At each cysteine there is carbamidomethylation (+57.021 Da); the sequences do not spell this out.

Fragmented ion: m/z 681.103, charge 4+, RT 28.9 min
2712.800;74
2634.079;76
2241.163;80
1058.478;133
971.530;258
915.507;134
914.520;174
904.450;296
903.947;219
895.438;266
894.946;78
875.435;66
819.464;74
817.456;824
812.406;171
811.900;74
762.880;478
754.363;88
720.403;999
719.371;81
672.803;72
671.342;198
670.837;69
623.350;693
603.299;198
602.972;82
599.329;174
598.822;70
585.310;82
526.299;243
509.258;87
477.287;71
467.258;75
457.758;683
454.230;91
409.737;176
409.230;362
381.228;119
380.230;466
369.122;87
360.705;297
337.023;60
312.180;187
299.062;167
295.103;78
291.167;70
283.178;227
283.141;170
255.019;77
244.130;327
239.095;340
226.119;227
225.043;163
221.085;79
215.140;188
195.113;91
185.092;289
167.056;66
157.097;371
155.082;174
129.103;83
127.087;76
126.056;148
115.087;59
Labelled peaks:
mz,ion
127.087,internal-PG-CO
155.082,internal-PG
157.097,a2
185.092,b2
195.113,internal-PP
226.119,y2-H2O
244.130,y2
283.141,internal-PQG
283.178,internal-PGK
312.180,y6++
360.705,y7++
380.230,internal-PPGK
409.230,y8++
457.758,y9++
467.258,b5
526.299,y5
598.822,y12++
599.329,y12++ isotope
623.350,y6
720.403,y7
754.363,b16-NH3++
762.880,b16++
817.456,y8
875.435,b18++
894.946,b19-H2O++
895.438,b19-NH3++
903.947,b19++
904.450,b19++ isotope
971.530,y10
Ranking: {"SPPGKPQGPPPQGGNQPQGPPPPPGKPQ as its M+1 isotope": 0.90}
Chemical formula: C121H186N36O36; Calculated monoisotopic mass: 2719.3830 Da; Intensity explained: 69%; Precursor neutral mass: 2720.383 Da (M+1 peak)

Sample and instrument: Sample origin: Homo sapiens. The experiment used HCD for fragmentation.